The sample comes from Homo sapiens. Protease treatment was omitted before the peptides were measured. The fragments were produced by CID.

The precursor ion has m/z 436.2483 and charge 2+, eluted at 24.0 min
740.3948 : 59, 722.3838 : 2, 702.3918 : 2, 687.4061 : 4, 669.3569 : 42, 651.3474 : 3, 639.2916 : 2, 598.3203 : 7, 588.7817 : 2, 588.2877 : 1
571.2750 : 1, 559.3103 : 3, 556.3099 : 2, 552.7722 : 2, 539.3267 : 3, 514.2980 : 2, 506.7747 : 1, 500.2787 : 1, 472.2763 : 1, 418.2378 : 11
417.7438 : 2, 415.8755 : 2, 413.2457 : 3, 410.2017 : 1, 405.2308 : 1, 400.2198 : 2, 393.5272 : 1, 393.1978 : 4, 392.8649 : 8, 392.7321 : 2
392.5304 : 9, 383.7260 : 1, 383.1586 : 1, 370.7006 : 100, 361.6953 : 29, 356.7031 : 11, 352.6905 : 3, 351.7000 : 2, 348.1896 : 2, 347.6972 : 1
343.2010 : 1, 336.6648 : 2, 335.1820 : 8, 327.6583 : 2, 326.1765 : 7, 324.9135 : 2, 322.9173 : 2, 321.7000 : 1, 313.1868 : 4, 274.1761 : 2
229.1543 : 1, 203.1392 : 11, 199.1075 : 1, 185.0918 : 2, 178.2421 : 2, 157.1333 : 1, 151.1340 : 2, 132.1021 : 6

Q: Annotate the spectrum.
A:
y1 +L 132.1021
y2 +A 203.1392
y3 +A 274.1761
y5 +PT 472.2763
y6 +S 559.3103
y7 +K 687.4061
y8++ +P 392.7321
b2 +SP 185.0918
b3 +K 313.1868
b4 +S 400.2198
b6 +PT 598.3203
b7 +A 669.3569
b7++ 335.1820
b8 +A 740.3948
b8++ 370.7006
y8-H2O++ 383.7260
b7-H2O 651.3474
b7-H2O++ 326.1765
b8-H2O 722.3838
b8-H2O++ 361.6953
internal PT 199.1075

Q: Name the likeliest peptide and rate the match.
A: SPKSPTAAL [very strong, 99%]